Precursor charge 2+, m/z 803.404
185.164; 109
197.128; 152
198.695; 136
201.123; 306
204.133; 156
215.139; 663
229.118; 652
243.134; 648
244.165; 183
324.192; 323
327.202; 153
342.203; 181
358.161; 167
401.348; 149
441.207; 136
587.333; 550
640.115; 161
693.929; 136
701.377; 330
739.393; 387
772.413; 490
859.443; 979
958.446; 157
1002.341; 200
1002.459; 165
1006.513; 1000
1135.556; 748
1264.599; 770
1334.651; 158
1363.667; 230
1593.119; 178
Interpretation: EIVEEFSANPAMLR
Reliability: confident, 99%
Molecular formula: C70H112N18O23S
Calculated monoisotopic mass: 1604.7868 Da
Cleavages seen: 8 of 13
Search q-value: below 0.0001
Protein's organism: Chlorobaculum tepidum
Fragment annotation: 587.333 y5, 701.377 y6, 772.413 y7, 859.443 y8, 1006.513 y9, 1135.556 y10, 1264.599 y11, 1363.667 y12, 243.134 b2, 342.203 b3, 324.192 b3-H2O, 215.139 a2, 201.123 int VE-CO, 229.118 int VE, 358.161 int VEE

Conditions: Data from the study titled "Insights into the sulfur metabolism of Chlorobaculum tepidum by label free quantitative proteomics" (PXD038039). Sample: Chlorobaculum tepidum TLS. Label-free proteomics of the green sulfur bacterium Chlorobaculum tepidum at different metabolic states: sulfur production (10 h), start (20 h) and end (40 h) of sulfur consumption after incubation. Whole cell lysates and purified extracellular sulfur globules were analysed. Sample details: material: whole cell lysate; time: 20 hours post incubation. The protease used was trypsin. Ions fragmented via HCD.